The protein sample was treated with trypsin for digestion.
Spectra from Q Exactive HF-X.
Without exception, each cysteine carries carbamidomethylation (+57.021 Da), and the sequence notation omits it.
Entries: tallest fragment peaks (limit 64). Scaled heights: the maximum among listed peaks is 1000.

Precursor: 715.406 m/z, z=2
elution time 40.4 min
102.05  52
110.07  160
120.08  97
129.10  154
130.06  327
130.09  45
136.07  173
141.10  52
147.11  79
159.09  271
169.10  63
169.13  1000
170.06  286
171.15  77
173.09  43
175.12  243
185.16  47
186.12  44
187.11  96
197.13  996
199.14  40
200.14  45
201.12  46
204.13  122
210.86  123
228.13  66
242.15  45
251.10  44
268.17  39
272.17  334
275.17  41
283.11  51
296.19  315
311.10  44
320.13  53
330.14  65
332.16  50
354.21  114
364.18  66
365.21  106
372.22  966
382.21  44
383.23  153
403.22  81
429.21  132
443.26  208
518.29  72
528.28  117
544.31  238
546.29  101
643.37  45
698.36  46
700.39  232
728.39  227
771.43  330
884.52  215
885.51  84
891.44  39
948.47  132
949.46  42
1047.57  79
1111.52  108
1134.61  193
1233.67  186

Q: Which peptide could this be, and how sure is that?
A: PVVSYIAGVTAPAGK
How sure: almost certain

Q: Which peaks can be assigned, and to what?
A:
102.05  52 ?
110.07  160 ?
120.08  97 ?
129.10  154 y1-H2O
130.06  327 ?
130.09  45 y1-NH3
136.07  173 Y immonium
141.10  52 int(AP-CO)
147.11  79 y1
159.09  271 ?
169.10  63 int(AP)
169.13  1000 a2
170.06  286 ?
171.15  77 int(VV-CO)
173.09  43 int(TA)
175.12  243 ?
185.16  47 ?
186.12  44 y2-H2O
187.11  96 y2-NH3
197.13  996 b2
199.14  40 int(VV)
200.14  45 ?
201.12  46 int(VT)
204.13  122 y2
210.86  123 ?
228.13  66 int(AGV)
242.15  45 int(IAG)
251.10  44 int(SY)
268.17  39 ?
272.17  334 ?
275.17  41 y3
283.11  51 ?
296.19  315 b3
311.10  44 ?
320.13  53 ?
330.14  65 ?
332.16  50 ?
354.21  114 y4-H2O
364.18  66 int(SYI)
365.21  106 b4-H2O
372.22  966 y4
382.21  44 ?
383.23  153 b4
403.22  81 ?
429.21  132 ?
443.26  208 y5
518.29  72 a5
528.28  117 b5-H2O
544.31  238 y6
546.29  101 b5
643.37  45 y7
698.36  46 ?
700.39  232 y8
728.39  227 ?
771.43  330 y9
884.52  215 y10
885.51  84 ?
891.44  39 ?
948.47  132 ?
949.46  42 ?
1047.57  79 y11
1111.52  108 ?
1134.61  193 y12
1233.67  186 y13

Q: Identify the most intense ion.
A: You are looking at a2 at m/z 169.13, which corresponds to the first 2 residues (PV), charge 1+, minus CO.

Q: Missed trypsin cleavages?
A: No missed sites.

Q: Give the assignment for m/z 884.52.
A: Peak at m/z 884.52, assigned y10: the last 10 residues (IAGVTAPAGK), charge 1+.